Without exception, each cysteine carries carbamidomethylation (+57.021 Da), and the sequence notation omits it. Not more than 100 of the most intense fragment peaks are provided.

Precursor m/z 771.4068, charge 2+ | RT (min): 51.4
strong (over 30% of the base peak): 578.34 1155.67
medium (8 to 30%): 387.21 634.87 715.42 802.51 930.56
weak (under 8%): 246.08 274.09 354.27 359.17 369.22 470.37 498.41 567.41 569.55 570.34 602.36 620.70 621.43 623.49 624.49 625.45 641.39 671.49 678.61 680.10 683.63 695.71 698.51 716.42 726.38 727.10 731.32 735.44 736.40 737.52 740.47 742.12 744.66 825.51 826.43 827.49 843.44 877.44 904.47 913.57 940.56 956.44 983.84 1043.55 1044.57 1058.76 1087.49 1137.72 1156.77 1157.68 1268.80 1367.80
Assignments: 602.36 is y5, 715.42 is y6, 802.51 is y7, 930.56 is y8, 1155.67 is y10, 578.34 is y10 2+, 1268.80 is y11, 634.87 is y11 2+, 274.09 is b2, 387.21 is b3, 740.47 is b6, 569.55 is y10-H2O 2+, 246.08 is a2, 716.42 is y6 13C, 1156.77 is y10 13C
Call: CLIPQQSINEAIR [very strong, 99%]
Modified residues: only the fixed ones | Monoisotopic mass: 1540.8032 Da | Mass error: -2.7 ppm | Explained intensity: 76% | Bond coverage: 6 of 12 | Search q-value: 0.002 | Measured neutral mass: 1540.799 Da | Residues the ladder does not order: C1-L2, P4-Q5, N9-R13

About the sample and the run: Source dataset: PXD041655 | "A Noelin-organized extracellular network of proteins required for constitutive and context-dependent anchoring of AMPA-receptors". The study's record names Mus musculus and Rattus norvegicus. The sample: method: Orbitrap Elite, nanoLC-MS/MS, CID top-10, positive; genotype: wild type; treatment: affinity purification with anti-GluA1-4 antibody mix. Proteins were digested with trypsin. Fragmentation was done with CID. Fragment masses are of low resolution, good to about 0.5 m/z.